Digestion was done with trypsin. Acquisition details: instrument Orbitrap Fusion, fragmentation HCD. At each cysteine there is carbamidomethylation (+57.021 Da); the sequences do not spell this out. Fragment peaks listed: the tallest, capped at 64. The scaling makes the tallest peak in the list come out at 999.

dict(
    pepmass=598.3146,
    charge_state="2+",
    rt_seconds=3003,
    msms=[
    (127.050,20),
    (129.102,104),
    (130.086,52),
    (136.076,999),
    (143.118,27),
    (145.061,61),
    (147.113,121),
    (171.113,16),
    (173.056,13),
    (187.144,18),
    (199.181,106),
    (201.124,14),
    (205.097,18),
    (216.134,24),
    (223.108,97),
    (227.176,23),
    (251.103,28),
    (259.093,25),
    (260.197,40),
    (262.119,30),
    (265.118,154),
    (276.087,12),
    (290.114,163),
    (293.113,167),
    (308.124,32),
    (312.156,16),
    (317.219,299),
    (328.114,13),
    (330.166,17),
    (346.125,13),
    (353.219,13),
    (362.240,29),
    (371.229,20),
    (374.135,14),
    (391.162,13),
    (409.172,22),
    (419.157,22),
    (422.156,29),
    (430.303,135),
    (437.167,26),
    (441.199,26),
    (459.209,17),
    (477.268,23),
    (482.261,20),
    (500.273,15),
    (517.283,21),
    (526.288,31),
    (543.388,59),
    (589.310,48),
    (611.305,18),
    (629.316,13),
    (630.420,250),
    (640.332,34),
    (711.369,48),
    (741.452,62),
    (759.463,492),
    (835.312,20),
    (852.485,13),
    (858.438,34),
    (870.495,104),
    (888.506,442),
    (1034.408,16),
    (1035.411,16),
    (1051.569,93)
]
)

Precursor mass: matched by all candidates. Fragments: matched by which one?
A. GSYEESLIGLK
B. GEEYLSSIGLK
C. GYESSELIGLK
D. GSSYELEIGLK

Chosen: A (GSYEESLIGLK). How many b and y ions does each candidate match? 13 for A, 4 for B, 7 for C and 7 for D.

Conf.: very high, 99%
Marked peaks:
m/z 147.113: y1
m/z 260.197: y2
m/z 317.219: y3
m/z 430.303: y4
m/z 543.388: y5
m/z 630.420: y6
m/z 759.463: y7
m/z 888.506: y8
m/z 1051.569: y9
m/z 526.288: y9++
m/z 145.061: b2
m/z 308.124: b3
m/z 437.167: b4
m/z 129.102: y1-H2O
m/z 130.086: y1-NH3
m/z 741.452: y7-H2O
m/z 371.229: y7-H2O++
m/z 870.495: y8-H2O
m/z 517.283: y9-H2O++
m/z 127.050: b2-H2O
m/z 290.114: b3-H2O
m/z 419.157: b4-H2O
m/z 409.172: a4
m/z 589.310: precursor-H2O++
m/z 143.118: internal IG-CO
m/z 171.113: internal IG
m/z 199.181: internal LI-CO
m/z 201.124: internal SL
m/z 223.108: internal SY-CO
m/z 227.176: internal LI
m/z 251.103: internal SY
m/z 259.093: internal EE
m/z 265.118: internal YE-CO
m/z 293.113: internal YE
m/z 312.156: internal ESL-H2O
m/z 328.114: internal EES-H2O
m/z 330.166: internal ESL
m/z 346.125: internal EES
m/z 422.156: internal YEE
m/z 459.209: internal EESL
m/z 136.076: immonium Y